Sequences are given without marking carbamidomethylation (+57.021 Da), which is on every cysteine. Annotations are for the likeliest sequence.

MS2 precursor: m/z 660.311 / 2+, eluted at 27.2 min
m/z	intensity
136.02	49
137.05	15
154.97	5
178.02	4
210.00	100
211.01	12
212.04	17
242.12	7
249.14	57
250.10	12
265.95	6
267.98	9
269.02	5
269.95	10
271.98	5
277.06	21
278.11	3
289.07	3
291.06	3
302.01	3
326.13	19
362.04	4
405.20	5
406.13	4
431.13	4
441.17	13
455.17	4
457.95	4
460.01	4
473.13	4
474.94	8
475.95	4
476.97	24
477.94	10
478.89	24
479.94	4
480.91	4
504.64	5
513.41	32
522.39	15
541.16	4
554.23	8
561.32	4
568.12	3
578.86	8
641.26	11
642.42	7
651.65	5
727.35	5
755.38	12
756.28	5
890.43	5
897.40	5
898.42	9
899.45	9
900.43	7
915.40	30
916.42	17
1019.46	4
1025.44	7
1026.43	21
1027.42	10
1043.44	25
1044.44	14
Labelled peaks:
154.97 → y1
249.14 → a2
277.06 → b2
326.13 → y3
405.20 → b3
441.17 → y4
513.41 → y9-H2O^2
522.39 → y9^2
554.23 → y5
578.86 → y10^2
641.26 → y6
755.38 → y7
756.28 → y7 13C
897.40 → y8-H2O
898.42 → y8-NH3
915.40 → y8
916.42 → y8 13C
1025.44 → y9-H2O
1026.43 → y9-NH3
1027.42 → y9-NH3 13C
1043.44 → y9
1044.44 → y9 13C
Possible sequences:
1) YLQCNSLDGNK[Label:13C(6)15N(2)]	very strong
Modifications: a heavy SILAC label on K11
Monoisotopic mass: 1318.6067 Da
Intensity explained: 45%
Bond coverage: 9 of 10
Protein match: Probable 1,3-beta-glucanosyltransferase GAS3 (GAS3, Q03655)
Protein's organism: Saccharomyces cerevisiae
Order not shown by the fragments: G9-N10

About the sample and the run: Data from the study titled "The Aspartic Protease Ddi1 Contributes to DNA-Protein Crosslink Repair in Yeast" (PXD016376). The sample is from Saccharomyces cerevisiae. Conditions of this sample: material: chromatin fraction. Peptides were produced with trypsin as the protease. Fragmentation: HCD; instrument: Orbitrap Fusion. The fragment scans are low resolution (about ±0.5 m/z).